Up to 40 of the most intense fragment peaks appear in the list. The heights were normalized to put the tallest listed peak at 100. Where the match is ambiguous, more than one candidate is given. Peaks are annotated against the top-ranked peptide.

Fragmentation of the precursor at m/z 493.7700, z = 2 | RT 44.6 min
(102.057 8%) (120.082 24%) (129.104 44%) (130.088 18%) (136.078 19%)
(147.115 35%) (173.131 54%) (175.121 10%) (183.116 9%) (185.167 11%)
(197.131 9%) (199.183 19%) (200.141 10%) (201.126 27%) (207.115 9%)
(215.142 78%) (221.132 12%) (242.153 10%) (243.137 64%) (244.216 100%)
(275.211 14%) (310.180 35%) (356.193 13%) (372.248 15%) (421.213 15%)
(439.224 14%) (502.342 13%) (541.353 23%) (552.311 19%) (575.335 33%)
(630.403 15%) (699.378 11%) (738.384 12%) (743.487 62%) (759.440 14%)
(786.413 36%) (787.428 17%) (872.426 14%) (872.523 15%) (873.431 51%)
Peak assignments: y1 = 147.115, y2 = 310.180, y3 = 439.224, y4 = 552.311, y5 = 699.378, y6 = 786.413, b2 = 201.126, y1-H2O = 129.104, y1-NH3 = 130.088, y3-H2O = 421.213, b2-H2O = 183.116, a2 = 173.131, Imm-E = 102.057, Imm-F = 120.082, Imm-Y = 136.078
Best hit: LSSFIEYK
ID confidence: 50%
Other possibilities: ISSFIEYK - 50%
The sequence fits with Ile and with Leu.

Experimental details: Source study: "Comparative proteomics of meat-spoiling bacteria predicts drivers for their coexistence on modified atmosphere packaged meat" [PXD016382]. Recorded for this sample: material: bacterial cells; medium: meat simulation medium; time: exponential growth phase. For digestion, trypsin was used. Instrument: Q Exactive HF-X; fragmentation: HCD.